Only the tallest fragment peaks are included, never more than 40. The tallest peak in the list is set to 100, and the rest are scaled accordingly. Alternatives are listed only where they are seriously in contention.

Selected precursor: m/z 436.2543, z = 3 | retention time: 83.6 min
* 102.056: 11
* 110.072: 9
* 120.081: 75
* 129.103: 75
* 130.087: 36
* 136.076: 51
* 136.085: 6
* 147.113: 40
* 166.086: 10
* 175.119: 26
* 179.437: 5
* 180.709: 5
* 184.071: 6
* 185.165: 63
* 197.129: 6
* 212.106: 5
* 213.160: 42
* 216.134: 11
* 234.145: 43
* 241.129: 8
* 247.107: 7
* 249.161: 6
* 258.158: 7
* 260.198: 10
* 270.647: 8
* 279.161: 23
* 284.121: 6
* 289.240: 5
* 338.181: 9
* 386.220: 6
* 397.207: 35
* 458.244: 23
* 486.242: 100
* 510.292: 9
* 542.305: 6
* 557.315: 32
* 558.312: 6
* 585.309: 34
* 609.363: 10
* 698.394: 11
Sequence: TRNNVLVLYSK (0.99)
PTMs: none
Bonds covered: 8 of 10
Precursor neutral mass: 1305.741 Da
Peaks accounted for:
y_1-H2O: 129.103
y_1-NH3: 130.087
imm. Y: 136.076
y_1: 147.113
internal VL-CO: 185.165
internal VL: 213.160
y_2-H2O: 216.134
y_2: 234.145
b_2-NH3: 241.129
b_2: 258.158
y_3: 397.207
a_4: 458.244
b_4: 486.242
y_4: 510.292
a_5: 557.315
b_5: 585.309
y_5: 609.363
b_6: 698.394

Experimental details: Source species: Homo sapiens. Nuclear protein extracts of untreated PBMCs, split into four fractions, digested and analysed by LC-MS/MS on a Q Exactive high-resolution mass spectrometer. Recorded for this sample: material: peripheral blood mononuclear cells; treatment: untreated control; extract: nuclear proteins; method: Q Exactive LC-MS/MS. Cleaved with trypsin. Fragmentation mode: HCD.